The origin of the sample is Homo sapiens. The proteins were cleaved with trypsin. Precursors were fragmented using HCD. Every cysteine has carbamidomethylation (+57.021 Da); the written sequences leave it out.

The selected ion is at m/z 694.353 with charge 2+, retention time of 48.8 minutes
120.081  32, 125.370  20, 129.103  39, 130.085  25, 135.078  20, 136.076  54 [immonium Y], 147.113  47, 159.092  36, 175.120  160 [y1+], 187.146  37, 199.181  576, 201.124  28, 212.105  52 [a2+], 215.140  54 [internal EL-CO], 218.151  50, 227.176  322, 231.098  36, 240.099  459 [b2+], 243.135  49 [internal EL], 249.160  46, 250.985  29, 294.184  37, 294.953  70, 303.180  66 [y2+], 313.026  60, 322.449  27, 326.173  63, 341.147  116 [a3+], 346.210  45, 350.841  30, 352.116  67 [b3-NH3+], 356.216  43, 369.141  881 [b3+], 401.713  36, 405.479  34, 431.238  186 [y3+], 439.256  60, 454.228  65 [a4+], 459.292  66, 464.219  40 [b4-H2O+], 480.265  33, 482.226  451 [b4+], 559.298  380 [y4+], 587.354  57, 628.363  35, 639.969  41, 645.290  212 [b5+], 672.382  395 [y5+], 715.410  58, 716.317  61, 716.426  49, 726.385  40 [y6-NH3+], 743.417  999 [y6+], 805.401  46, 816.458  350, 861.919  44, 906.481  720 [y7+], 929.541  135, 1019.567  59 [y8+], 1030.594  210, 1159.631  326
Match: [Gln->pyro-Glu]-QQELYALQQQR
P(correct): 0.99
Elemental formula: C60H94N18O20
Calculated mass: 1386.6892 Da
Matched intensity: 62%
Backbone bonds with an ion: 9 of 10
Order not fixed by the main ion series: Q1-Q2